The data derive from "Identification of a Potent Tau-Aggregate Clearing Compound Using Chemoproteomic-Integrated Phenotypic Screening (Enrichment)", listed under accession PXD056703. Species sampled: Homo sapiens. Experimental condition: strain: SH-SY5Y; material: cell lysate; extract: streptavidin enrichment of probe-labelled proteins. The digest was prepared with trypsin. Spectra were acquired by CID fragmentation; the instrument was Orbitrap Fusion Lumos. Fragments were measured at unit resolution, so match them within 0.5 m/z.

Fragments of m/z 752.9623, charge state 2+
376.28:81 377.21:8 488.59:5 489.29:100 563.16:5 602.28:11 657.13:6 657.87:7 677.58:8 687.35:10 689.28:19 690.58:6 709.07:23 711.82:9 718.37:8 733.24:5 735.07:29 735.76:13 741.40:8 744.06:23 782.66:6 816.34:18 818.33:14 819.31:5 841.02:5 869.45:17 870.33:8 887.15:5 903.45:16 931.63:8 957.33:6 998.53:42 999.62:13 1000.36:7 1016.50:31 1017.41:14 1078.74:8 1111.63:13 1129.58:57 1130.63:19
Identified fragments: y1+ = 376.28, y1+ 13C = 377.21, y2+ = 489.29, y3+ = 602.28, b6+ = 687.35, y4+ = 689.28, precursor-H2O++ = 744.06, b7+ = 816.34, y5+ = 818.33, y5+ 13C = 819.31, b8+ = 903.45, y6+ = 931.63, b9-H2O+ = 998.53, b9-H2O+ 13C = 999.62, b9+ = 1016.50, b9+ 13C = 1017.41, y7+ = 1078.74, b10-H2O+ = 1111.63, b10+ = 1129.58, b10+ 13C = 1130.63
Best match: ALELFLESLLK[TMT6plex]
Conf.: 0.99
Calculated monoisotopic mass: 1503.9115 Da; Precursor error: -1.0 ppm; Intensity explained: 73%; Cleavages seen: 7 of 10; Organism: Homo sapiens; Neutral mass: 1503.910 Da